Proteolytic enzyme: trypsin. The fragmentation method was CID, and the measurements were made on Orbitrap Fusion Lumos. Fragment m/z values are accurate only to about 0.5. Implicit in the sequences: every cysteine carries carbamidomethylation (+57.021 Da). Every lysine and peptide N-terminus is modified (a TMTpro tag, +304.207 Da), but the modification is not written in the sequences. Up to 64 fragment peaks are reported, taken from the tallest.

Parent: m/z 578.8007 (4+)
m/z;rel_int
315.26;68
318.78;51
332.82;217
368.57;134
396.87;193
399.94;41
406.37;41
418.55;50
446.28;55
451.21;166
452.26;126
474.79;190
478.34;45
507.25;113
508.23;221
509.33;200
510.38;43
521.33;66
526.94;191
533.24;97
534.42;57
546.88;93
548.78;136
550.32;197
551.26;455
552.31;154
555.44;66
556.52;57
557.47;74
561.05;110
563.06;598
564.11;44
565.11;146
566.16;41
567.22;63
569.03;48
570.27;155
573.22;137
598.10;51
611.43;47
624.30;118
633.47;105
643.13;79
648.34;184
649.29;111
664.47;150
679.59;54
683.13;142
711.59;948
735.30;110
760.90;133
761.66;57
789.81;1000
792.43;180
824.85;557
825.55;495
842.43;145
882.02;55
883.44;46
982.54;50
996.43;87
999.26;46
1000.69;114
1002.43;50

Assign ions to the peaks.
y12+++ or b7++ 474.79
y4 521.33
b2-H2O 533.24
b2 551.26
b2 M+1 552.31
b13+++ 565.11
y9++ 569.03
y10++ 633.47
b10-H2O++ 648.34
b3 664.47
y11++ 683.13
y12++ 711.59
b4 735.30
y13++ 760.90
y14++ 789.81
b5 792.43
y15++ 824.85

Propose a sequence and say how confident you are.
M[Oxidation]VLAGVGVEHEHLVDCAR (0.99)

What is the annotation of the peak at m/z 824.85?
For m/z 824.85, the assignment is y15++: the last 15 residues (AGVGVEHEHLVDCAR), charge 2+.

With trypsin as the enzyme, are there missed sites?
The peptide contains none.

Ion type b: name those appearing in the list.
b2, b3, b4, b5 and b13.